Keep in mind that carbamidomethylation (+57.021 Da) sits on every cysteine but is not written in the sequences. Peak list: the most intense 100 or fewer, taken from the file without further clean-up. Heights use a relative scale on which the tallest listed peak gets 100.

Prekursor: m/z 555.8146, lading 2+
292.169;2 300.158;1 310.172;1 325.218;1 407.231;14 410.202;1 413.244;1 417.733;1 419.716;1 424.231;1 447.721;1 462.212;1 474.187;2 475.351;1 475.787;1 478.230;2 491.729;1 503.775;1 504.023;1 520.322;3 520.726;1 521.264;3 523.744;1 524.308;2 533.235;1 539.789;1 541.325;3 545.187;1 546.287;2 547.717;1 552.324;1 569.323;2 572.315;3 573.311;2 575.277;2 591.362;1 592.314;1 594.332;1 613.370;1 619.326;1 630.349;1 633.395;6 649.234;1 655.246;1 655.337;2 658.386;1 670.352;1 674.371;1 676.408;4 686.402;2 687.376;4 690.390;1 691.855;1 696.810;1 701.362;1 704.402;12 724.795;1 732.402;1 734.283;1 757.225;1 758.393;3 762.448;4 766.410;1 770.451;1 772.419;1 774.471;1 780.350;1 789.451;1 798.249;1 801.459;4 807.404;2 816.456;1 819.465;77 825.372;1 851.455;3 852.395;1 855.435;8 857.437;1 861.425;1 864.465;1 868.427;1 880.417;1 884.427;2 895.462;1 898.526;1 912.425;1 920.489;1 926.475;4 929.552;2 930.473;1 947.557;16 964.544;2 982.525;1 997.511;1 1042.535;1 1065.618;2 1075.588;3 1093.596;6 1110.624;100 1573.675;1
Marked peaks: 310.172 y2+ | 407.231 y3+ | 520.322 y4+ | 633.395 y5+ | 762.448 y6+ | 819.465 y7+ | 947.557 y8+ | 292.169 b2+ | 478.230 b4+ | 704.402 b6+ | 801.459 b7+ | 929.552 y8-H2O+ | 573.311 b5-H2O+ | 686.402 b6-H2O+ | 687.376 b6-NH3+ | 676.408 a6+ | 1110.624 parent+ | 300.158 internal-GEI | 413.244 internal-GEIL
Top hit: YKGEILPYK
Chance of being right: 0.99
Modified residues: none
Formula: C54H83N11O14
Calculated monoisotopic mass: 1109.6121 Da
Matched intensity: 69%
Backbone bonds with an ion: 7 of 8
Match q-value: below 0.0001
Measured neutral mass: 1109.615 Da
Order taken from the database: Y8-K9
Likely interfering peptide: IAAPDAPSVNR (2+), giving 572.315 y5+ | 855.435 y8+ | 926.475 y9+ | 997.511 y10+

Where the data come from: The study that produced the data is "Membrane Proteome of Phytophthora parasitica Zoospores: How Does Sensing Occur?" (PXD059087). organism=Phytophthora nicotianae. The sample was digested using trypsin. Data acquired on timsTOF Pro.